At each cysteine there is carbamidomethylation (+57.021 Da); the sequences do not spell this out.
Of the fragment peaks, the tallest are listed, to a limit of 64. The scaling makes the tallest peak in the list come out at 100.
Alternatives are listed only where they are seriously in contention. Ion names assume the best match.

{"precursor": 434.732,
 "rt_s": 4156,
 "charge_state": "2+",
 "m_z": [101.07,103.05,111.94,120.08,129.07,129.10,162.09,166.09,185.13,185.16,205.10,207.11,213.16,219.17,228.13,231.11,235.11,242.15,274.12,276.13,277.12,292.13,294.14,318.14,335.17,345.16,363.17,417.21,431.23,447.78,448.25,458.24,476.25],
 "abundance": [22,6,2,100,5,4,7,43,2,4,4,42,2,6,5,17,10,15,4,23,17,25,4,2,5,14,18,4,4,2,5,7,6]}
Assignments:
166.09 → y1 +F
294.14 → y2 +Q
235.11 → b2 +SF
292.13 → b3 +G
363.17 → b4 +A
476.25 → b5 +L
276.13 → y2-H2O
277.12 → y2-NH3
274.12 → b3-H2O
345.16 → b4-H2O
458.24 → b5-H2O
207.11 → a2
335.17 → a4
448.25 → a5
129.07 → internal GA
185.13 → internal AL
185.16 → internal LV-CO
205.10 → internal FG
213.16 → internal LV
228.13 → internal VQ
242.15 → internal GAL
101.07 → Imm-Q
120.08 → Imm-F
Putative peptide: SFGALVQF
Assignment confidence: 0.99
Modified residues: none; Monoisotopic mass: 867.4491 Da; Cleavages seen: 6 of 7; Observed mass: 867.449 Da; Order not shown by the fragments: S1-F2

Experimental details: The sample originates from Synechococcus elongatus PCC 7942 = FACHB-805. Isolated thylakoid membranes digested in-solution with trypsin (Rapigest, ammonium bicarbonate), C18 StageTip desalting; nanoLC-MS/MS on a Q Exactive in data-dependent top-10 mode; label-free quantification in Progenesis QI. Enzymatic digestion was performed using trypsin. MS/MS acquired on Q Exactive.